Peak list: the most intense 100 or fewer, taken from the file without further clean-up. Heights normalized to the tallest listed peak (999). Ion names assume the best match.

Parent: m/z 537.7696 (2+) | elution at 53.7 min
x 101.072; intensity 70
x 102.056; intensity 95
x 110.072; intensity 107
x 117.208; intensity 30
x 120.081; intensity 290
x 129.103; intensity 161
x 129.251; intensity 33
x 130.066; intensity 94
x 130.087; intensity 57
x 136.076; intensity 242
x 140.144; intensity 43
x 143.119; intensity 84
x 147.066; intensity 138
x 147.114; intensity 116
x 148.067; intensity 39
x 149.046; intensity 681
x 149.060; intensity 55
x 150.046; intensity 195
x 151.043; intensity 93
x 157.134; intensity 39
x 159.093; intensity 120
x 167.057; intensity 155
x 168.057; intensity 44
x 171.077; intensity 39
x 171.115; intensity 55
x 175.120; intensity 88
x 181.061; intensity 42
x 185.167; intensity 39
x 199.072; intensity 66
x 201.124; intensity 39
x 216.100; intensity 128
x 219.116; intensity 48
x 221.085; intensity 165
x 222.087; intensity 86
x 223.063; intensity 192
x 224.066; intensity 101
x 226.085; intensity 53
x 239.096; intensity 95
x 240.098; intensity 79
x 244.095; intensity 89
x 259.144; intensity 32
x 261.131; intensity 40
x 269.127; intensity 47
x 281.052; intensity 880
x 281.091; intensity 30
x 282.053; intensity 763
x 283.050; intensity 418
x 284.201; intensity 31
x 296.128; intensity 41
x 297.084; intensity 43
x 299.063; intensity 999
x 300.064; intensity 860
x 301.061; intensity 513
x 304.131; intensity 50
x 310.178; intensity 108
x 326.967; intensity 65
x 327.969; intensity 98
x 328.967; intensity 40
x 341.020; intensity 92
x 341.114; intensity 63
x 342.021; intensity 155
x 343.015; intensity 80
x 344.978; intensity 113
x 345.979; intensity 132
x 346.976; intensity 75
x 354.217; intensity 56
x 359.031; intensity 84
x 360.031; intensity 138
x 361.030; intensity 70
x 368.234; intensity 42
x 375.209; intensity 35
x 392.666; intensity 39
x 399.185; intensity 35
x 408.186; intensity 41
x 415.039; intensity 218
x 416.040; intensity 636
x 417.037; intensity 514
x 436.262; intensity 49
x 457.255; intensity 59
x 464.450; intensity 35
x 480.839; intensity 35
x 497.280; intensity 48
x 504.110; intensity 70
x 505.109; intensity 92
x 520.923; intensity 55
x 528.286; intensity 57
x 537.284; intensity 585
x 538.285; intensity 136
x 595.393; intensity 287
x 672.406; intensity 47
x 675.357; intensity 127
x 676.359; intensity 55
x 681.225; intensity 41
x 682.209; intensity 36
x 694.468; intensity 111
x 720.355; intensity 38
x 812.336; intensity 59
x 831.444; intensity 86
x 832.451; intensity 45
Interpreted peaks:
- immonium F, 120.081
- immonium Y, 136.076
- y1-H2O, 129.103
- a2, 216.100
- y5, 675.357
- y1, 147.114
- y2, 310.178
- immonium E, 102.056
- b2, 244.095
- y7, 831.444
- y4, 528.286
- y1-NH3, 130.087
- y5 isotope, 676.359
- b2-H2O, 226.085
- y7 isotope, 832.451
Sequences that fit:
  NEGVFAFYK (probable, 90%)
Modifications: none
Formula: C52H71N11O14
Cleavages seen: 5 of 8
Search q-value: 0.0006
Source protein: Carrier protein YMC2, mitochondrial (YMC2, P38087)
Precursor neutral mass: 1073.525 Da

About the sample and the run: The sample under study is from Saccharomyces cerevisiae. Recorded for this sample: material: mitochondria; genotype: fmp40 deletion; method: Orbitrap Exploris 480, DDA positive mode. Cleaved with trypsin. Fragmentation was done with HCD.